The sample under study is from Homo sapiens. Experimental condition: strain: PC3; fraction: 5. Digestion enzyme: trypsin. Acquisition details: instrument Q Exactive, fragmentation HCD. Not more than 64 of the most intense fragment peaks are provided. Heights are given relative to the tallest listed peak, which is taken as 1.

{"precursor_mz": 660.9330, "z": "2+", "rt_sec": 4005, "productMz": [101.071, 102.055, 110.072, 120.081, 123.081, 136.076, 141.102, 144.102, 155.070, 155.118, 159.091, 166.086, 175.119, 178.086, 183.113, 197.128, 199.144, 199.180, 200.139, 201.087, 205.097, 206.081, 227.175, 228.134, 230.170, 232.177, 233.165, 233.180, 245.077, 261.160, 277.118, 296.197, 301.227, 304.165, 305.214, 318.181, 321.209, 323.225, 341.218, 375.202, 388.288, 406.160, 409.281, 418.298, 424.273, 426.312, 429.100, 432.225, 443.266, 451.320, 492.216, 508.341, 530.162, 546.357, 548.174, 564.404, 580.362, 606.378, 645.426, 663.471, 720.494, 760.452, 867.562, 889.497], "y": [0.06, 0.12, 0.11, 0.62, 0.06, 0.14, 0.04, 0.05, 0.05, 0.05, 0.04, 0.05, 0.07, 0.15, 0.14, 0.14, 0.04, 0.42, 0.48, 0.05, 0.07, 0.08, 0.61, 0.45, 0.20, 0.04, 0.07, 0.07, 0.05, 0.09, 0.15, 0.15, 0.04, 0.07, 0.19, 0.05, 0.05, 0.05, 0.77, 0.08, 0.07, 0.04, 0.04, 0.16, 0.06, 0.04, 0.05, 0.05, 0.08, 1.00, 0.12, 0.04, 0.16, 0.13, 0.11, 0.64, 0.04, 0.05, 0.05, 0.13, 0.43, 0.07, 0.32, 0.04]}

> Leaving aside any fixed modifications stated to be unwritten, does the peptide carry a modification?
Yes, the peptide bears a TMTpro tag on K9.

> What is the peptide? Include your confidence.
ILNIFGVIK(+304.21) [99%]

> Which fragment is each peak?
451.320 -> y1 | 564.404 -> y2 | 663.471 -> y3 | 720.494 -> y4 | 867.562 -> y5 | 227.175 -> b2 | 341.218 -> b3 | 199.180 -> a2 | 200.139 -> int LN-28 | 205.097 -> int FG | 228.134 -> int LN | 233.165 -> int IF-28 | 261.160 -> int IF | 304.165 -> int FGV | 318.181 -> int IFG | 375.202 -> int NIF | 432.225 -> int NIFG | 120.081 -> imm(F) | 305.214 -> cleaved tag

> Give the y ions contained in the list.
y1, y2, y3, y4 and y5.

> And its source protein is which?
Transferrin receptor protein 1 (TFRC, P02786), residues 386 to 394.